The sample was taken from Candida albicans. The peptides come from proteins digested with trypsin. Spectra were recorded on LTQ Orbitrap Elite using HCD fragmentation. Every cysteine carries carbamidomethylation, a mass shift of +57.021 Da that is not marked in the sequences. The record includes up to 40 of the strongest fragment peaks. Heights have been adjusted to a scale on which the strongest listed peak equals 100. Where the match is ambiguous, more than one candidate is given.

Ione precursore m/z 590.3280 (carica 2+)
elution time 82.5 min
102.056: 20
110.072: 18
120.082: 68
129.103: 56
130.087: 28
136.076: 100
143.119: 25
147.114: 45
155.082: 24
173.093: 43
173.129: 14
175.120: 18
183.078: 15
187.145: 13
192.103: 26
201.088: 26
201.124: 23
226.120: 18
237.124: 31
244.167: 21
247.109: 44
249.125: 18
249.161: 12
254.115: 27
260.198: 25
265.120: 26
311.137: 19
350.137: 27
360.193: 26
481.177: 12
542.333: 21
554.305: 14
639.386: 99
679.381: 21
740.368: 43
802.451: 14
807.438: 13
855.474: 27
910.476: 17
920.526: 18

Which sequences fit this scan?
- YTLYPPQLGK [0.98]

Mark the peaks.
129.103 is y1-H2O, 130.087 is y1-NH3, 136.076 is Y immonium, 147.114 is y1, 237.124 is a2, 247.109 is b2-H2O, 265.120 is b2, 360.193 is b3-H2O, 542.333 is y5, 639.386 is y6, 802.451 is y7

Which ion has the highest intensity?
m/z 136.076 corresponds to Y immonium, i.e. the immonium ion of tyrosine.

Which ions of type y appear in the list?
y1, y5, y6 and y7.